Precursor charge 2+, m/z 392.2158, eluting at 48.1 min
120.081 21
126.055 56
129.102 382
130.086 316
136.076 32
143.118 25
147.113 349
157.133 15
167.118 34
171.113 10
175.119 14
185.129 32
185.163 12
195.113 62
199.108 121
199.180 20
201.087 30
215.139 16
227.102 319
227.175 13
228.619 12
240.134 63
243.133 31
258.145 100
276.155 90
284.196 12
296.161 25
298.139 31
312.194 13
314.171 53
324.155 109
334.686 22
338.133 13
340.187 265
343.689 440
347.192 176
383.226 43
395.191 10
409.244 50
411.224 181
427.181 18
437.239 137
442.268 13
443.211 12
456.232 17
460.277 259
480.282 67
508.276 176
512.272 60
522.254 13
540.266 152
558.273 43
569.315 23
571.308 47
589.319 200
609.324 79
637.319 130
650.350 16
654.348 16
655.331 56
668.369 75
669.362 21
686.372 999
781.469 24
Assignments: 129.10: y1-H2O+, 130.09: y1-NH3+, 147.11: y1+, 157.13: internal LA-CO, 167.12: a2+, 185.13: internal LA, 195.11: b2+, 199.11: internal PE-CO, 201.09: internal AE, 215.14: internal EL-CO, 227.10: internal PE, 243.13: internal EL, 258.15: y2-H2O+, 276.16: y2+, 296.16: a3+, 314.17: internal ELA, 324.16: b3+, 334.69: y6-H2O++, 340.19: internal PEL, 343.69: y6++, 347.19: y3+, 409.24: a4+, 411.22: internal PELA, 437.24: b4+, 442.27: y4-H2O+, 443.21: internal ELAE, 460.28: y4+, 480.28: a5+, 508.28: b5+, 540.27: internal PELAE, 571.31: y5-H2O+, 589.32: y5+, 609.32: a6+, 637.32: b6+, 686.37: y6+
Sequences that fit:
  PPELAEK (98%)
Molecular formula: C35H58N8O12
Explained intensity: 88%
Cleavages seen: 6 of 6
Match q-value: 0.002
Peptide ends: one end was not made by the enzyme
Order not shown by the fragments: none

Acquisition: The sample: organism: Metallosphaera javensis; material: whole cells; treatment: none (host monoculture). Proteins were subjected to digestion with trypsin. Precursors were fragmented using HCD; instrument: Orbitrap Exploris 480.